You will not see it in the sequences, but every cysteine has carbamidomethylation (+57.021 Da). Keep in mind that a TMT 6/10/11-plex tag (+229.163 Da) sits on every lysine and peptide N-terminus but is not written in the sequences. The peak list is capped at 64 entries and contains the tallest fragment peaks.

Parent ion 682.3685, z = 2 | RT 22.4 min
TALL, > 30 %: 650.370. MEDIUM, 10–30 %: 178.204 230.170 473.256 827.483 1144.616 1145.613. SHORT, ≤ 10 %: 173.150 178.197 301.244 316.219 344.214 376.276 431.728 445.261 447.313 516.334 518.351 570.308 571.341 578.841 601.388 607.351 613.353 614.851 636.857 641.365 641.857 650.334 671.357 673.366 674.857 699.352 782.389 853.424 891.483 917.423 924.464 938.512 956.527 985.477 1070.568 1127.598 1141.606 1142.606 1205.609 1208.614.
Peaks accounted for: 376.276 (y1 +K) | 447.313 (y2 +A) | 518.351 (y3 +A) | 891.483 (y6 +PEM[Oxidation]) | 344.214 (b1 +N) | 473.256 (b2 +E) | 570.308 (b3 +P) | 699.352 (b4 +E) | 917.423 (b6 +M[Oxidation]A) | 601.388 (y4-CH4SO) | 827.483 (y6-CH4SO) | 956.527 (y7-CH4SO) | 782.389 (b5-CH4SO) | 853.424 (b6-CH4SO) | 924.464 (b7-CH4SO) | 316.219 (a1) | 445.261 (a2) | 671.357 (a4) | 650.370 (parent-CH4SO²⁺) | 673.366 (parent-H2O²⁺) | 230.170 (tag ion)
Assignment: NEPEM[Oxidation]AAK, almost certain, 99%
PTMs: oxidation on M5 | Calculated monoisotopic mass: 1362.7219 Da | Share of listed intensity explained: 65% | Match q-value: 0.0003 | From protein: Alpha-2-macroglobulin receptor-associated protein (Lrpap1, P55302) | Position in protein: 43-50

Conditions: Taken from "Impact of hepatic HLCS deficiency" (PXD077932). organism=Mus musculus. The sample: run type: fraction series; material: liver; genotype: Hlcs floxed; time: 24 h fasted; tmt mix: eGFP-injected control and iCre-injected Hlcs liver knockout; fraction: 10. For digestion, trypsin was used. The fragmentation method was HCD, and the measurements were made on Orbitrap Fusion Lumos.